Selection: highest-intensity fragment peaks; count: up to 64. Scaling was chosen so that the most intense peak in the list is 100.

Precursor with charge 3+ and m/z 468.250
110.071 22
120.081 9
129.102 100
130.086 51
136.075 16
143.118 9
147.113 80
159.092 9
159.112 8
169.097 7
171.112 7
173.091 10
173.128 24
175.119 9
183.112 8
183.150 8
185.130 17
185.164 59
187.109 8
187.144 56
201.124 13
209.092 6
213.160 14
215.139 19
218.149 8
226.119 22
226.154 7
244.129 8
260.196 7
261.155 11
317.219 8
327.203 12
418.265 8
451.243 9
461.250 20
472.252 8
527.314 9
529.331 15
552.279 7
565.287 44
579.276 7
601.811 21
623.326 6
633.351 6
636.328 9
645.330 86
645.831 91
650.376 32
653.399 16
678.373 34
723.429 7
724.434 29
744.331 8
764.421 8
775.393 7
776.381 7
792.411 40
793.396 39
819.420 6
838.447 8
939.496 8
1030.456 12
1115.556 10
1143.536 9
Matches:
  ISVREPM[+15.9949]QT[+27.9949]GIK (prob. 0.40)
Neutral mass: 1401.728 Da
Labelled peaks:
mz,ion
129.102,y1-H2O
130.086,y1-NH3
147.113,y1
159.112,y3++
173.128,a2
183.112,b2-H2O
201.124,b2
260.196,y2
317.219,y3
472.252,internal-SVRE
552.279,y9++
601.811,y10++
636.328,y11-H2O++
645.330,y11++
645.831,y11++ isotope
1115.556,a10
1143.536,b10

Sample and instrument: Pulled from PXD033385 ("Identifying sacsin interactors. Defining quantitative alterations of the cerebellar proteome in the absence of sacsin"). Species in the dataset: Homo sapiens and Mus musculus. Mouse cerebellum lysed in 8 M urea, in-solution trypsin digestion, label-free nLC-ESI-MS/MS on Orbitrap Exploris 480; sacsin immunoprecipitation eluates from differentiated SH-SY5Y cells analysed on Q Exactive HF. Experimental condition: strain: C57BL/6; material: cerebellum; genotype: Sacs knockout; extract: whole tissue lysate (8 M urea); method: Orbitrap Exploris 480. The digesting enzyme was trypsin. Fragment ions were generated by HCD.